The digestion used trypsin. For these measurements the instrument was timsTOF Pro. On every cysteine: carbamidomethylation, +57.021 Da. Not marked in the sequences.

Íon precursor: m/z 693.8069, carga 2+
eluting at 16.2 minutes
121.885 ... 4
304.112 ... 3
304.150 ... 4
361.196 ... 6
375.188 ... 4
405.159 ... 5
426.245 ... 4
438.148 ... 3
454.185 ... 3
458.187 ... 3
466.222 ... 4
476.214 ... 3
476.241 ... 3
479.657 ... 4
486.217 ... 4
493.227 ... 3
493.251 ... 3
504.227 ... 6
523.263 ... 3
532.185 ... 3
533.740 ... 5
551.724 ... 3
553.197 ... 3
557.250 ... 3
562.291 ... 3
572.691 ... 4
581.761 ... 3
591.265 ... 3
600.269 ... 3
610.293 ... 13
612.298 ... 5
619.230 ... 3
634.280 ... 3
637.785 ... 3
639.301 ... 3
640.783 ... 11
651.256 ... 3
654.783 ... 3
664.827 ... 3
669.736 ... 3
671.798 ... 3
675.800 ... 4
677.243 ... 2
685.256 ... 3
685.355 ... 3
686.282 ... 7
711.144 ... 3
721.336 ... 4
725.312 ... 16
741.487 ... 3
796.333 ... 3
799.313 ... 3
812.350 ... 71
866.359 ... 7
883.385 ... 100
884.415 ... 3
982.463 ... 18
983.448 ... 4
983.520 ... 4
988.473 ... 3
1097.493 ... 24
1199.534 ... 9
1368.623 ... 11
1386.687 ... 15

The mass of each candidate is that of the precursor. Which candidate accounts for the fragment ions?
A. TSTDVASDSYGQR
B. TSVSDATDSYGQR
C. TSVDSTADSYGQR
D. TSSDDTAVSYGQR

TSTDVASDSYGQR, candidate A. Matched b and y ion counts: 9 for A, 4 for B, 4 for C and 2 for D.

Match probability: 99%
Fragment ions: {"523.263": "y4", "610.293": "y5", "725.312": "y6", "812.350": "y7", "883.385": "y8", "982.463": "y9", "1097.493": "y10", "405.159": "b4", "504.227": "b5", "866.359": "y8-17", "634.280": "y12-18^2", "486.217": "b5-18", "557.250": "b6-18", "304.112": "STD internal"}